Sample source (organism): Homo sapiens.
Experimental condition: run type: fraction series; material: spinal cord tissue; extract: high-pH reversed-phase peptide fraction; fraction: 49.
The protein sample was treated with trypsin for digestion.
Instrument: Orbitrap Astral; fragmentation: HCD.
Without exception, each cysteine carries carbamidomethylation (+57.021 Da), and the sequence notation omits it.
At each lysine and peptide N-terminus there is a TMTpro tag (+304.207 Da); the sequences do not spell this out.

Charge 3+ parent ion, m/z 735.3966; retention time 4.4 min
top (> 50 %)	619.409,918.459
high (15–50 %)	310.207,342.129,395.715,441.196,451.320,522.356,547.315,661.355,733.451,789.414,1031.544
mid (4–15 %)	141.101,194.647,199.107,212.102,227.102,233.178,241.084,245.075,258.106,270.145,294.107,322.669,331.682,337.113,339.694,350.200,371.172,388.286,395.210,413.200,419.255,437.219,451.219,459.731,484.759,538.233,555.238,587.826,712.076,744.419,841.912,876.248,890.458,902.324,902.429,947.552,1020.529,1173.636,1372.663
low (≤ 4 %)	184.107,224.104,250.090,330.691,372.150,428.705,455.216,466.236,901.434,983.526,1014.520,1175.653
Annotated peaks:
y1 +K	451.32
y2 +A	522.36
y3 +P	619.41
y3++	310.21
y4 +N	733.45
y6 +DV	947.55
y8 +PE	1173.64
b1 +N	419.26
b2 +Q	547.32
b3 +N	661.36
b4 +Q	789.41
b5 +E	918.46
b6 +L	1031.54
b9 +PED	1372.66
b5-NH3	901.43
b6-NH3	1014.52
a5	890.46
internal NP-CO	184.11
internal PE-CO	199.11
internal NP	212.10
internal PE	227.10
internal ED	245.08
internal QE	258.11
internal PED	342.13
internal NQE	372.15
internal PEDV	441.20
internal LPED	455.22
internal PEDVN	555.24
Putative IDs:
* NQNQELPEDVNPAK (very strong)
Formula: C82[13C]14H156N22[15N]4O32
Error: -2.3 ppm
Share of listed intensity explained: 71%
Bonds covered: 12 of 13
Precursor neutral mass: 2203.168 Da
Residues the ladder does not order: P7-E8